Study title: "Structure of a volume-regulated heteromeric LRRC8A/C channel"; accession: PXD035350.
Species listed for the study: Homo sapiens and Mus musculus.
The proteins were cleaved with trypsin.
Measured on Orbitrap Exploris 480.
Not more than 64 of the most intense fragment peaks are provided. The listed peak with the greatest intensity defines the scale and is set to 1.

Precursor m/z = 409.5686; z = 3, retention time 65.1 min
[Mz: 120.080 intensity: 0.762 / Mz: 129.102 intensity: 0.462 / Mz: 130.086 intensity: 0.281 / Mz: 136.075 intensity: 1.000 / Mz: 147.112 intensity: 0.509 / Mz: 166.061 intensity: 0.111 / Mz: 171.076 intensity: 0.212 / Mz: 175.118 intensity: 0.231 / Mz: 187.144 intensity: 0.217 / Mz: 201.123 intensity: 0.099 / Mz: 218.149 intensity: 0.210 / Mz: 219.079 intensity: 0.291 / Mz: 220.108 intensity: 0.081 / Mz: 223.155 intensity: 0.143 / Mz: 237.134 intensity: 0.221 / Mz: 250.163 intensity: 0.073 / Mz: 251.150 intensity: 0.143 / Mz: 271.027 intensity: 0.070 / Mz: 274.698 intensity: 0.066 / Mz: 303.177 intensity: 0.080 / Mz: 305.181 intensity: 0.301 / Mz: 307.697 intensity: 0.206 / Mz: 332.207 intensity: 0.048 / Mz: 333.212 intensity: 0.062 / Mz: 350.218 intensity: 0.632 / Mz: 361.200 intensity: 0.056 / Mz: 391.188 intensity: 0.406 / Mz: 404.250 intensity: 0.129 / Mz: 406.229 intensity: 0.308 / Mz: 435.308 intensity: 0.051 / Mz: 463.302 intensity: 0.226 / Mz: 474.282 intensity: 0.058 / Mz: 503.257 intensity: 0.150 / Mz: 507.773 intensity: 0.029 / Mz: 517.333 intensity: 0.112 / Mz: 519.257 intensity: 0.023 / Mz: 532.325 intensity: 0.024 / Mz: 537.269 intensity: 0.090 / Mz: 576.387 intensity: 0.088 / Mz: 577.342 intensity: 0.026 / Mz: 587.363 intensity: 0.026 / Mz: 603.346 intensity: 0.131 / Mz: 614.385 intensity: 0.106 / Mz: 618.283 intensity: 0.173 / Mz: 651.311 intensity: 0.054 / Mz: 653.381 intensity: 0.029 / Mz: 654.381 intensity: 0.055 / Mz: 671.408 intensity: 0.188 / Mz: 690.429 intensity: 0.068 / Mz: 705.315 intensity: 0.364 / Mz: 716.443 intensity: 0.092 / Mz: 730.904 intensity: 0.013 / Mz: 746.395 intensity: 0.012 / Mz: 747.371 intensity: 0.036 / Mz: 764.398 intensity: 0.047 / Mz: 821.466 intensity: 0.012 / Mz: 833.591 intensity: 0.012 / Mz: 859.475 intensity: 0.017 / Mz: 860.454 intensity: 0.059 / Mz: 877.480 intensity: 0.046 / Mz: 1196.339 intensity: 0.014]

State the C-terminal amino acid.
Lysine (K).

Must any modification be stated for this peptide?
No reportable modification.

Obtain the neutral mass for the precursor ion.
M = (m/z − 1.00728) × 3 = 1225.684 Da.

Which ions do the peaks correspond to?
  129.10 y1-18
  130.09 y1-17
  147.11 y1
  201.12 y2-17
  218.15 y2
  305.18 y3
  332.21 b3-18
  350.22 b3
  406.23 y4
  435.31 a4
  463.30 b4
  507.77 y9(2+)
  519.26 y5-18
  537.27 y5
  576.39 b5
  651.31 y6
  690.43 b6
  747.37 y7-17
  764.40 y7
  821.47 b7
  859.48 y8-18
  860.45 y8-17
  877.48 y8

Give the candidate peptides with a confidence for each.
1. IVHILNMTSAK [0.99]